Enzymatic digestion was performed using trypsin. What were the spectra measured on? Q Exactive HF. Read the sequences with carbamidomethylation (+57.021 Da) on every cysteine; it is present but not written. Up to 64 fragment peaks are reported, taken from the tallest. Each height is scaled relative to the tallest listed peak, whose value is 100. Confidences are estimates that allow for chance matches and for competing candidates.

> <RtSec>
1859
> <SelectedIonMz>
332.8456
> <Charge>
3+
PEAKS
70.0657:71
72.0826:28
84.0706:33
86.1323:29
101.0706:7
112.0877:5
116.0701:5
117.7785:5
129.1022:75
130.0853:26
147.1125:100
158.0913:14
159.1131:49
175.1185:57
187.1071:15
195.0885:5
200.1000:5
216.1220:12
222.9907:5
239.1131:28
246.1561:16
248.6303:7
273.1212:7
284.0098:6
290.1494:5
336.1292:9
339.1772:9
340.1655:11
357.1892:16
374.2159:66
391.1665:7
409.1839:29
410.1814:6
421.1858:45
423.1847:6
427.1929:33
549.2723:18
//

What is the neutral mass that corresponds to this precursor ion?
The expression (m/z − 1.00728) × 3 evaluates to 995.515 Da.

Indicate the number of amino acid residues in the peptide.
9 residues in total.

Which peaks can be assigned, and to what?
y1 +R: 175.1185
y2 +A: 246.1561
y3 +Q: 374.2159
b2 +TH: 239.1131
b3 +T: 340.1655
b4 +S: 427.1929
y1-17: 158.0913
y3-17: 357.1892
b4-18: 409.1839
immonium P: 70.0657
immonium V: 72.0826
immonium Q: 101.0706
immonium R-17: 112.0877

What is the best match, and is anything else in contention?
THTSPVQAR (confidence 0.99)

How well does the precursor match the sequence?
Using the theoretical m/z of 332.8456, one obtains an error of +0.1 ppm.

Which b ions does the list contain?
b2, b3 and b4.

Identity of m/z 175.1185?
The signal at m/z 175.1185 is annotated y1: the last residue (R), charge 1+.

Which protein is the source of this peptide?
Phenylalanine--tRNA ligase alpha subunit (pheS, Q04LU1, Streptococcus pneumoniae), residues 174 to 182.